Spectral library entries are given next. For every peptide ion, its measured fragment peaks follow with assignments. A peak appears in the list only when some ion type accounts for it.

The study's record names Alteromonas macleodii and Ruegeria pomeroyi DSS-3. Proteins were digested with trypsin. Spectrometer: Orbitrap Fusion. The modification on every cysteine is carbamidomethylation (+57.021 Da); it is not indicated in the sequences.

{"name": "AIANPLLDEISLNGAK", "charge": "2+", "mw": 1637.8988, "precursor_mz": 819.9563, "MZ": [157.13, 158.09, 183.15, 185.13, 186.09, 211.14, 212.10, 218.15, 245.08, 256.17, 275.17, 283.14, 299.17, 324.23, 325.19, 342.21, 353.18, 358.16, 370.21, 372.19, 389.21, 396.22, 438.27, 439.26, 450.23, 467.26, 502.30, 563.32, 568.30, 572.30, 580.34, 589.33, 635.36, 681.38, 702.41, 813.45, 831.46, 928.47, 929.46, 946.48, 1042.55, 1059.57, 1172.65, 1251.69, 1252.68, 1269.70, 1383.75, 1454.78], "int": [815, 101, 364, 828, 216, 341, 92, 72, 96, 367, 137, 83, 85, 117, 315, 56, 79, 87, 163, 82, 259, 76, 58, 187, 202, 80, 150, 107, 118, 54, 57, 474, 328, 77, 222, 56, 263, 50, 63, 777, 52, 731, 227, 49, 103, 1000, 104, 133], "ann": ["a2", "int. AN-CO", "int. PL-CO", "b2", "int. AN", "int. PL", "int. NP", "y2", "int. DE", "b3", "y3", "int. ANP", "int. IAN", "int. PLL", "int. NPL", "a4", "b4-NH3", "int. LDE", "b4", "y4-NH3", "y4", "int. IANP", "int. NPLL", "int. PLLD", "b5-NH3", "b5", "y5", "b6-NH3", "int. PLLDE", "y6-NH3", "b6", "y6", "y12++", "int. PLLDEI", "y7", "y8-H2O", "y8", "y9-H2O", "y9-NH3", "y9", "y10-NH3", "y10", "y11", "y12-H2O", "y12-NH3", "y12", "y13", "y14"]}
Match probability: 0.99

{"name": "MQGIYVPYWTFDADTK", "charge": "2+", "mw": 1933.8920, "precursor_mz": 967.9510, "MZ": [159.09, 169.13, 171.11, 186.09, 197.13, 233.13, 243.08, 248.16, 260.11, 261.12, 299.17, 300.10, 317.13, 334.18, 402.22, 430.21, 433.25, 434.23, 447.20, 548.25, 549.25, 550.23, 565.28, 593.28, 696.31, 797.36, 810.34, 983.43, 1146.53, 1225.55, 1243.56, 1342.62, 1505.68, 1675.81], "int": [147, 70, 101, 141, 84, 87, 144, 151, 553, 123, 189, 66, 765, 226, 220, 130, 104, 141, 131, 146, 189, 72, 72, 89, 127, 195, 140, 160, 69, 75, 1000, 175, 171, 69], "ann": ["imm W", "int. VP-CO", "int. GI", "int. QG", "int. VP", "int. PY-CO", "b2-NH3", "y2", "b2", "int. PY", "int. QGI", "b3-NH3", "b3", "int. GIY", "a4", "b4", "int. GIYV", "y4", "int. PYW", "int. PYWT", "y5", "int. WTFD", "a5", "b5", "y6", "y7", "int. PYWTFD", "y8", "y9", "y10-H2O", "y10", "y11", "y12", "y14"]}
Match probability: 0.99

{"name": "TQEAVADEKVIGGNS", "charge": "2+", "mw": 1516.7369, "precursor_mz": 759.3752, "MZ": [171.11, 201.09, 202.12, 203.07, 212.10, 213.09, 220.09, 229.09, 230.11, 240.13, 258.11, 258.14, 259.10, 300.15, 316.13, 317.11, 329.14, 334.14, 341.14, 342.13, 359.16, 412.18, 413.16, 415.18, 430.19, 444.21, 447.22, 472.24, 511.25, 529.26, 674.39, 803.43, 918.45, 972.46, 989.49, 1071.53, 1088.56, 1159.59, 1184.61, 1288.64], "int": [48, 99, 77, 66, 110, 107, 59, 58, 1000, 72, 84, 54, 47, 65, 102, 93, 54, 58, 65, 87, 424, 80, 100, 48, 374, 61, 58, 68, 51, 100, 82, 122, 118, 73, 292, 99, 116, 90, 60, 124], "ann": ["int. AV", "int. EA", "a2", "y2-NH3", "b2-H2O", "b2-NH3", "y2", "int. GGN", "b2", "int. EK-H2O", "int. QE", "int. EK", "y3-H2O", "int. EAV", "y4-H2O", "y4-NH3", "int. QEA", "y4", "b3-H2O", "b3-NH3", "b3", "b4-H2O", "b4-NH3", "int. VADE", "b4", "int. ADEK", "y5", "int. DEKV", "b5-H2O", "b5", "y7", "y8", "y9", "b9", "y10", "b10", "y11", "y12", "b11", "y13"]}
Match probability: 0.99